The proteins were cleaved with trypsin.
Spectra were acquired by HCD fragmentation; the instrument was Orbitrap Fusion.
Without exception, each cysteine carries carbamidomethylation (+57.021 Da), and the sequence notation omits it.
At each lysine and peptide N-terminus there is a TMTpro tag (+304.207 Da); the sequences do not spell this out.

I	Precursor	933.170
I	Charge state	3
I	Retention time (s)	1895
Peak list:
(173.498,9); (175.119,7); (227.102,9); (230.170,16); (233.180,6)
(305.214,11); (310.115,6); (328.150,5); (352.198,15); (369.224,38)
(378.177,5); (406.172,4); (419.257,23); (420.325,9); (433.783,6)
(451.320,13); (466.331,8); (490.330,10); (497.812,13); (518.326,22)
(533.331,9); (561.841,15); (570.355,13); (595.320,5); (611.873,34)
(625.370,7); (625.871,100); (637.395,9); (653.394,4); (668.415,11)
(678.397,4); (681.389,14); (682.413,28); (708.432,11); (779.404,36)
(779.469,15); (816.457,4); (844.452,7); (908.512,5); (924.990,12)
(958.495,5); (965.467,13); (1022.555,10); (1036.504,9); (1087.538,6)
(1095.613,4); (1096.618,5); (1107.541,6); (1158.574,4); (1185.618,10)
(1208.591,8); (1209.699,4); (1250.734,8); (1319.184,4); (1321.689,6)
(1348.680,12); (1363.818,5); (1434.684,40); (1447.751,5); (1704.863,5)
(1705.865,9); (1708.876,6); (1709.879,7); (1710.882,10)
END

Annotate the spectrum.
* 175.119 = y1+ +R
* 369.224 = y3+ +PP
* 595.320 = y5+ +PE
* 779.404 = y7+ +PS
* 965.467 = y9+ +GE
* 1036.504 = y10+ +A
* 1107.541 = y11+ +A
* 1208.591 = y12+ +T
* 1434.684 = y14+ +PE
* 433.783 = b2++ +KE
* 497.812 = b3++ +Q
* 533.331 = b4++ +A
* 561.841 = b5++ +G
* 1250.734 = b6+ +Q
* 625.871 = b6++
* 1363.818 = b7+ +I
* 682.413 = b7++
* 352.198 = y3-NH3+
* 908.512 = b12-NH3++
* 227.102 = internal-PE
* 328.150 = internal-PET
* 305.214 = tag ion

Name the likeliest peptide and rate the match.
KEQAGQIPETAAGEPSPEPPR 99%

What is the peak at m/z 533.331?
What appears at m/z 533.331 is b4++, namely the first 4 residues (KEQA), charge 2+.

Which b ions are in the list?
b2, b3, b4, b5, b6 and b7.